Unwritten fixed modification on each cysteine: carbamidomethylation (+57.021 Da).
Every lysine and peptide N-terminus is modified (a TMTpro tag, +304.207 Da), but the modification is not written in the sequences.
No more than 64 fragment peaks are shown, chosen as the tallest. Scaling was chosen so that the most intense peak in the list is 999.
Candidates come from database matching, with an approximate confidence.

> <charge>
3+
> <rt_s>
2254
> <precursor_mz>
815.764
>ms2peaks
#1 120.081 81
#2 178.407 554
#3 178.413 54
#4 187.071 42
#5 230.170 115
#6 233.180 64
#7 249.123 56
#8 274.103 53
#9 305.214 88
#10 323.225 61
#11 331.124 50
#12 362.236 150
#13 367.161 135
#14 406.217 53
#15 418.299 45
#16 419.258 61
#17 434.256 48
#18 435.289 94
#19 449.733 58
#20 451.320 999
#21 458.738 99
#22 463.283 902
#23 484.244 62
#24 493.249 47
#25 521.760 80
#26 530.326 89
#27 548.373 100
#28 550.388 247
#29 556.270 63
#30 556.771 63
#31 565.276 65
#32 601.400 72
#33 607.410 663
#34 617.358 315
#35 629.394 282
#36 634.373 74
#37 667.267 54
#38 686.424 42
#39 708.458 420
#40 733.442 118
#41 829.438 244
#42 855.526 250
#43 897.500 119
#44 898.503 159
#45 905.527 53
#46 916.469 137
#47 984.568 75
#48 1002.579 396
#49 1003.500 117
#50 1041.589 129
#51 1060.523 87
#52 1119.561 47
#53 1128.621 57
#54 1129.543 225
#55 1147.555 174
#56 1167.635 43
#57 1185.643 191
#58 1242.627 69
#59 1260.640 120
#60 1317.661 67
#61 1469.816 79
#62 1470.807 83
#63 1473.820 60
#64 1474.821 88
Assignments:
- y1 +K, 451.320
- y2 +V, 550.388
- y3 +G, 607.410
- y4 +T, 708.458
- y5 +F, 855.526
- y6 +E, 984.568
- y7 +G, 1041.589
- y8 +S, 1128.621
- y9 +G, 1185.643
- b1 +G, 362.236
- b2 +T, 463.283
- b4 +PG, 617.358
- b6 +PD, 829.438
- b7 +S, 916.469
- b8 +S, 1003.500
- b9 +G, 1060.523
- b10 +S, 1147.555
- b11 +L, 1260.640
- b12 +G, 1317.661
- y5-H2O 2+, 419.258
- y9-H2O, 1167.635
- b10-H2O, 1129.543
- b11-H2O, 1242.627
- a2, 435.289
- a10, 1119.561
- int(GE), 187.071
- int(FT), 249.123
- int(SGE), 274.103
- int(GSGE), 331.124
- int(PGPD), 367.161
- immonium F, 120.081
- cleaved tag, 305.214
Possible identities:
* GTPGPDSSGSLGSGEFTGVK: secure
PTMs: only the fixed ones | Share of listed intensity explained: 65% | Backbone bonds with an ion: 17 of 19 | Source protein: Epidermal growth factor receptor substrate 15-like 1 (EPS15L1, Q9UBC2) | Protein positions: 365-384 | Organism: Homo sapiens | Order not shown by the fragments: P3-G4, P5-D6
Probable co-eluting peptide: GPAVPPELDK, 2+, precursor 815.99. Ions: b3 530.326, b4 629.394, y5 905.527, y6 1002.579

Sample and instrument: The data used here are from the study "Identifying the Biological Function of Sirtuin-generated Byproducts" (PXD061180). The biological material was derived from Homo sapiens. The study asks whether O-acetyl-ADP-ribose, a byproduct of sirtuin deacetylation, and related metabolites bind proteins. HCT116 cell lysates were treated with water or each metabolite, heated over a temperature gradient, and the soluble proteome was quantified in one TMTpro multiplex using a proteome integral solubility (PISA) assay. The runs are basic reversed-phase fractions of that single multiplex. Experimental condition: strain: HCT116; material: cell lysate; extract: soluble fraction after 48-58 °C heat gradient; multiplexed treatments: water control, O-acetyl-ADP-ribose, ADP-ribose, nicotinamide, NAD, AMP (1 mM each). The enzyme used for digestion was trypsin. Acquisition: HCD on Orbitrap Fusion Lumos.